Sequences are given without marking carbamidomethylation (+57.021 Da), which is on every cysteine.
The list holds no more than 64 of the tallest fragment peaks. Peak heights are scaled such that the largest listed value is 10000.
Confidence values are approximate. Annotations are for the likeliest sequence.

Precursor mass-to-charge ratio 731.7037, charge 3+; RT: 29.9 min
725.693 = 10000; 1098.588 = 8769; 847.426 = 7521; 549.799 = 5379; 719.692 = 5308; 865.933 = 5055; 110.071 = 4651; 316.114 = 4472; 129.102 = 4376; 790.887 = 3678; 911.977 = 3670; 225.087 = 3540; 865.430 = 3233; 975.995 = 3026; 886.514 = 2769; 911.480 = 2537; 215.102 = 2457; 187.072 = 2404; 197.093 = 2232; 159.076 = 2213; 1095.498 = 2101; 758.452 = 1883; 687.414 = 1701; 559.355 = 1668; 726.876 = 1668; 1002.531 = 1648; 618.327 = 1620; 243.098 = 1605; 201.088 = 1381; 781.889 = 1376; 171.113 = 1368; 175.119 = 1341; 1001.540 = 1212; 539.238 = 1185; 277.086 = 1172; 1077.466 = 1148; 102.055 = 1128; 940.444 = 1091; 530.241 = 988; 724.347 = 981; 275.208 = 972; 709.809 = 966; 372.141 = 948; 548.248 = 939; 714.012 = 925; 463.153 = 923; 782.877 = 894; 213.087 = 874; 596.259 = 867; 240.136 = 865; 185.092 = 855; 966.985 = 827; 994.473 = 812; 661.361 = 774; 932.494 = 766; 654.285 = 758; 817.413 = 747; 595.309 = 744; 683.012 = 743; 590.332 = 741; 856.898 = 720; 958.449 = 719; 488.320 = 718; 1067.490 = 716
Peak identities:
102.06  imm(E)
110.07  imm(H)
175.12  y1
185.09  int PD-28
201.09  int AE
213.09  int PD
215.10  a2
225.09  b2-18
243.10  b2
372.14  b3
488.32  y4
548.25  b9^2+
549.80  y10^2+
559.36  y5
595.31  b5-18
618.33  y11^2+
654.29  b11^2+
687.41  y6
709.81  b12-17^2+
724.35  b6-18
725.69  parent-18^3+
758.45  y7
781.89  y14-18^2+
790.89  y14^2+
847.43  y15^2+
886.51  y8
911.48  y16^2+
911.98  y16^2+ 13C
958.45  b8
966.99  y17-18^2+
976.00  y17^2+
1001.54  y9
1095.50  b9
1098.59  y10
Putative peptide: (ac)-EAEKLESEHPDQAQAILSR
Confidence: 0.90
Other candidates: n/a
PTMs: acetylation on the N-terminus
Chemical formula: C92H149N27O35
Calculated monoisotopic mass: 2192.0709 Da
Precursor mass error: +8.4 ppm
From protein: Spectrin beta chain, non-erythrocytic 1 (SPTBN1, Q01082)
Residues: 1018-1036
Species: Homo sapiens
Order not shown by the fragments: E1-A2, E6-E8, I16-S18

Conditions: Sample species: Homo sapiens. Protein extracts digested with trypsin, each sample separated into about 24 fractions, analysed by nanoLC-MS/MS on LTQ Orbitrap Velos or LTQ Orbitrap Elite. The protease used was trypsin. Frag. method: HCD.